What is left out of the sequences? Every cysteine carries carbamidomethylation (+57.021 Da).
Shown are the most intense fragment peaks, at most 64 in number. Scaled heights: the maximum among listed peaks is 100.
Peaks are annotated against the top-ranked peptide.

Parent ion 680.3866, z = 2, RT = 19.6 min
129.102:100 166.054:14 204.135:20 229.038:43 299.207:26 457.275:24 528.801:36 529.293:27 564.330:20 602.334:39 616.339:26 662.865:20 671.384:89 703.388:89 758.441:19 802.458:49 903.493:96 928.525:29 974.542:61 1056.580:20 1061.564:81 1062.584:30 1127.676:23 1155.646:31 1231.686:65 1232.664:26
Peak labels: 602.334: y6 | 703.388: y7 | 802.458: y8 | 903.493: y9 | 974.542: y10 | 1061.564: y11 | 1231.686: y13 | 616.339: y13 2+ | 299.207: b3 | 457.275: b5 | 758.441: b8 | 671.384: prec-H2O 2+
Best match: KGLSATVTGGQKGR (99%)
Molecular formula: C56H102N20O19; Error: -3.2 ppm; Bond coverage: 7 of 13; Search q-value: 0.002; Species: Homo sapiens; Neutral mass: 1358.759 Da; Cleavage: one end was not made by the enzyme; Residues whose order the peaks leave open: G2-L3, G9-R14

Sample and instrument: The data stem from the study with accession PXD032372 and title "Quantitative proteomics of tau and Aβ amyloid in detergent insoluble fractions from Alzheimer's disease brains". Organism of origin: Homo sapiens. Sample conditions: material: frontal cortex; clinical group: Alzheimer's disease. The protease here was Lys-N. Instrument: Orbitrap Eclipse, HCD.